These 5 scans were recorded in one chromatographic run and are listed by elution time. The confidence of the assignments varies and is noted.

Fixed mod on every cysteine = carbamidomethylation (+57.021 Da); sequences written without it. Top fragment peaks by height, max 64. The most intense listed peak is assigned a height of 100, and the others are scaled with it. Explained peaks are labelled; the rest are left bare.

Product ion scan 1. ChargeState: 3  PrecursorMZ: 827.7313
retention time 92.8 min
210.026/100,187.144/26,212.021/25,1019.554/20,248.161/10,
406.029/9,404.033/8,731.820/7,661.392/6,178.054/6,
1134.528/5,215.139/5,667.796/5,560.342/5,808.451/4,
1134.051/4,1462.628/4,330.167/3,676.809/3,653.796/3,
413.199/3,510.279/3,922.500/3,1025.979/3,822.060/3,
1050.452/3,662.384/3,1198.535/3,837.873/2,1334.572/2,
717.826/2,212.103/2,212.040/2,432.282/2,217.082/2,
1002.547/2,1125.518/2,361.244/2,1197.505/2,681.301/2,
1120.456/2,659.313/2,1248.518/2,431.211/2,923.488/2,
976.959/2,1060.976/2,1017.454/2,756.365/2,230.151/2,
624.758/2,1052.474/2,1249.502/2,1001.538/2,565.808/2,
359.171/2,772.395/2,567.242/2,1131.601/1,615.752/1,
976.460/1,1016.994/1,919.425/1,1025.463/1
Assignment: no reliable match

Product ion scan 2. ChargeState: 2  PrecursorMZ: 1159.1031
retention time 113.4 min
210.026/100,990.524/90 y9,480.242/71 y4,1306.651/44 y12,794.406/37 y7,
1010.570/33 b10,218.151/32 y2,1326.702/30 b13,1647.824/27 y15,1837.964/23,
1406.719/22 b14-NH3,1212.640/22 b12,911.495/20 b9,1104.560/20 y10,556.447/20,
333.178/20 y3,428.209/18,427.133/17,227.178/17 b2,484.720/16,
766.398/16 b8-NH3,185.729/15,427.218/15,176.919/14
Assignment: LIGDAAKNQVAMNPVNTVFDAK via the M+1 peak, good, 90%

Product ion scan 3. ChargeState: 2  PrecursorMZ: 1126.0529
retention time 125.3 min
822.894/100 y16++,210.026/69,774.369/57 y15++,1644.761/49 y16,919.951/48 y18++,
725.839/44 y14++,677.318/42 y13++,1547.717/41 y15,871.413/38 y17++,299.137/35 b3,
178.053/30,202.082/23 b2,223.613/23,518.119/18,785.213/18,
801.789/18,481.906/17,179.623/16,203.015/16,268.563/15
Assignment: SNPLPPPPPPPADGSGMEFAFK via the M+1 peak, good, 90%

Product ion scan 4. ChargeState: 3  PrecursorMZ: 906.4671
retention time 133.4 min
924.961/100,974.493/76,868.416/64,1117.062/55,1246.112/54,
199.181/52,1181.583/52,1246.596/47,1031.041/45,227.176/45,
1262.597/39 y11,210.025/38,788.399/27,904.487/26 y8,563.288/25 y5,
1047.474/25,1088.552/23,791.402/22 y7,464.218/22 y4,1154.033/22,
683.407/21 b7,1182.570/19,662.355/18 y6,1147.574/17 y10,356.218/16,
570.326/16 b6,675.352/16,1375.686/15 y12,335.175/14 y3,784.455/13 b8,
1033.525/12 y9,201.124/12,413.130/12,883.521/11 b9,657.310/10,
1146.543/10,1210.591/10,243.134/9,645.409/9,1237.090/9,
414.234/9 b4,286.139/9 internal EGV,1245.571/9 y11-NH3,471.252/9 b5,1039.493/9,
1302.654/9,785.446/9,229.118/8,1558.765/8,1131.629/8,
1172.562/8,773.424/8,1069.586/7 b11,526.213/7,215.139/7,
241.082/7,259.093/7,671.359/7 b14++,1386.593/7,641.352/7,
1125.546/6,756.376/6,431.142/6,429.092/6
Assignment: VGKEGVITVADGNTLDNELEVVEGMK via the M+1 peak, firm, 98%

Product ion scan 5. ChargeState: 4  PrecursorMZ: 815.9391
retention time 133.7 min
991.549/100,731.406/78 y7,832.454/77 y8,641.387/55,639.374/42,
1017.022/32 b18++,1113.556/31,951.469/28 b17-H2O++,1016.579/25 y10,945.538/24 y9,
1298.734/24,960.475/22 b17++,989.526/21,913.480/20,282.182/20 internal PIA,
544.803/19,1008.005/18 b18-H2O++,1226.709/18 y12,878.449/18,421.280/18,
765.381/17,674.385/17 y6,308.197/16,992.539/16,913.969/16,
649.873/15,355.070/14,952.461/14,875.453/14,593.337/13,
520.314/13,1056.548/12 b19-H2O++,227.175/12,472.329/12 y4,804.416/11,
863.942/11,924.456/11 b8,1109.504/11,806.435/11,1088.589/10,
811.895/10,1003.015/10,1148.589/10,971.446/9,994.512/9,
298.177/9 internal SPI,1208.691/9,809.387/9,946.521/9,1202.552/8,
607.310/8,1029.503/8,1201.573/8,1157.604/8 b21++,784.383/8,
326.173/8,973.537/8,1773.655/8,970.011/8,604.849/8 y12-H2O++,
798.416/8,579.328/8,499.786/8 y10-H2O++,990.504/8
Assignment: GIYEKGFEKPSPIQEESIPIALTGSDILAR via the M+2 peak, good, 90%

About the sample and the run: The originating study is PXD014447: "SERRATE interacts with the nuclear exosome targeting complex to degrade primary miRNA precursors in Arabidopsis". The sample was obtained from Arabidopsis thaliana. Proteins were cut into peptides with trypsin. The spectra were recorded on Q Exactive.